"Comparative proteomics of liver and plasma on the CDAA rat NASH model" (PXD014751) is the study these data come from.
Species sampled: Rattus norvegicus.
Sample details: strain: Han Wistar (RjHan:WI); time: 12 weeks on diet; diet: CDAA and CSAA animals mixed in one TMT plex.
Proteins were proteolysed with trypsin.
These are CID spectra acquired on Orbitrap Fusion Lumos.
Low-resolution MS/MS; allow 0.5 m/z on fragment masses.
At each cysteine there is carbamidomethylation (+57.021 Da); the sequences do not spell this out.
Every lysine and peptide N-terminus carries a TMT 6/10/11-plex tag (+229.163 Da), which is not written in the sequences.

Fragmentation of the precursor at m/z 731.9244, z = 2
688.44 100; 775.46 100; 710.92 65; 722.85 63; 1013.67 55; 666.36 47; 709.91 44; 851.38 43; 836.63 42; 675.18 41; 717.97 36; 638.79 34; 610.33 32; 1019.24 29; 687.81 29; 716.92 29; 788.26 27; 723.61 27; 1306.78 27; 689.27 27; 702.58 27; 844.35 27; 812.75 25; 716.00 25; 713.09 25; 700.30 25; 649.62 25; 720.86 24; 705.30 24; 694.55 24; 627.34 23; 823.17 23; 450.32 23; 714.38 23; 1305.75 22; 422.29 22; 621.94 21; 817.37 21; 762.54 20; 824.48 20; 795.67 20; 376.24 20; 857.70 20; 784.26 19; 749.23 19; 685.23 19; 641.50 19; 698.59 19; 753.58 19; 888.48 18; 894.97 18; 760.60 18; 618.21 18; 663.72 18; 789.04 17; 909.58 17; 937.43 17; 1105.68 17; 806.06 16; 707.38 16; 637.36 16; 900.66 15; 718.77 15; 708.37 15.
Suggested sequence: GYPIDILLSSR, likely
Measured neutral mass: 1461.834 Da
Peak annotations: y6 688.44, b5 775.46, parent-H2O 2+ 722.85, y9 1013.67, y6 13C 689.27, b2 450.32, a2 422.29, b6 888.48